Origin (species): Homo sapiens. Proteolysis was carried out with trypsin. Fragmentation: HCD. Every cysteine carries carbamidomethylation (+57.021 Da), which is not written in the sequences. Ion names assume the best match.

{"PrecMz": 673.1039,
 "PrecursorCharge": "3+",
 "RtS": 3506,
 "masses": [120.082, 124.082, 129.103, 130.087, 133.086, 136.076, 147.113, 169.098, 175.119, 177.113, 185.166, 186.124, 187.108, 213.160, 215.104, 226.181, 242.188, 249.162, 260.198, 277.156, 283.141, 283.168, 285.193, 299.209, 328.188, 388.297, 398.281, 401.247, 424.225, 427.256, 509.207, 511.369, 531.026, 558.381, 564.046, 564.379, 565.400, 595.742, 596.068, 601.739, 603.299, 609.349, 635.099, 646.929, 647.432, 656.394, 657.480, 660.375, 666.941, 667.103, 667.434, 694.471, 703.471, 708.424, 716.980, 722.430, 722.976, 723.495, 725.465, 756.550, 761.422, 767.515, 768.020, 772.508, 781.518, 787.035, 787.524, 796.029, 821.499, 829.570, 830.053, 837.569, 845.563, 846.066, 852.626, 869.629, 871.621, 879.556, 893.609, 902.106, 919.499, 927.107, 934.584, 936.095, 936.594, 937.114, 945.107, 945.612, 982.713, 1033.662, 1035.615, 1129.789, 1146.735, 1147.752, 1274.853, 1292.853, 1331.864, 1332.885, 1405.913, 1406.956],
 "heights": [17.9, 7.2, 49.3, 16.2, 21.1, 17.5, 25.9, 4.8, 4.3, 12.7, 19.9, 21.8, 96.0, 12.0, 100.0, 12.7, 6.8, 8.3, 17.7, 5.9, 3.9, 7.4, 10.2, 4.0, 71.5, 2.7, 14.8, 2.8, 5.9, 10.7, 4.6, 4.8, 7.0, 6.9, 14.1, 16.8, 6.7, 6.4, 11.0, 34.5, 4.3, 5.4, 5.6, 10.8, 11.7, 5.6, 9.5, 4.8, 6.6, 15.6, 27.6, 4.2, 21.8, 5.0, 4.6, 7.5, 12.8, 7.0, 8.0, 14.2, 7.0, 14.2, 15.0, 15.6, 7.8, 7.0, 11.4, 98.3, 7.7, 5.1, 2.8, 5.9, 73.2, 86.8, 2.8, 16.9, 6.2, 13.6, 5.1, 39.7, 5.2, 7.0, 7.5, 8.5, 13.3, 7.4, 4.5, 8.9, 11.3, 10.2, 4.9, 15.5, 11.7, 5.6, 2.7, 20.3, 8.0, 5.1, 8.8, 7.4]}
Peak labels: 147.113 y1 +K, 260.198 y2 +I, 388.297 y3 +K, 657.480 y5 +RI, 756.550 y6 +V, 869.629 y7 +L, 982.713 y8 +L, 1129.789 y9 +F, 565.400 y9 2+, 1292.853 y10 +Y, 646.929 y10 2+, 703.471 y11 2+ +I, 767.515 y12 2+ +K, 796.029 y13 2+ +G, 845.563 y14 2+ +V, 564.046 y14 3+, 902.106 y15 2+ +I, 601.739 y15 3+, 215.104 b2 +DV, 328.188 b3 +I, 427.256 b4 +V, 725.465 b7 +GKI, 879.556 b15 2+, 936.095 b16 2+ +I, 129.103 y1-H2O, 130.087 y1-NH3, 242.188 y2-H2O, 787.524 y13-NH3 2+, 708.424 b7-NH3, 927.107 b16-H2O 2+, 187.108 a2, 667.103 prec-H2O 3+, 667.434 prec-NH3 3+, 185.166 internal VI-CO, 186.124 internal GK, 213.160 internal VI, 249.162 internal IY-CO, 277.156 internal IY, 285.193 internal VGK, 299.209 internal GKI, 398.281 internal IVGK, 424.225 internal IYF, 511.369 internal RIKI, 120.082 imm F, 136.076 imm Y, 564.379 y14 3+ isotope, 647.432 y10 2+ isotope, 768.020 y12 2+ isotope, 846.066 y14 2+ isotope, 936.594 b16 2+ isotope
Peptide candidates:
1. DVIVGKIYFLLVRIKIK (secure)
Mods: none
Elemental formula: C99H169N23O21
Precursor mass error: +1.7 ppm
Protein's organism: Homo sapiens
Precursor neutral mass: 2016.290 Da
Residues whose order the peaks leave open: D1-V2, R13-I14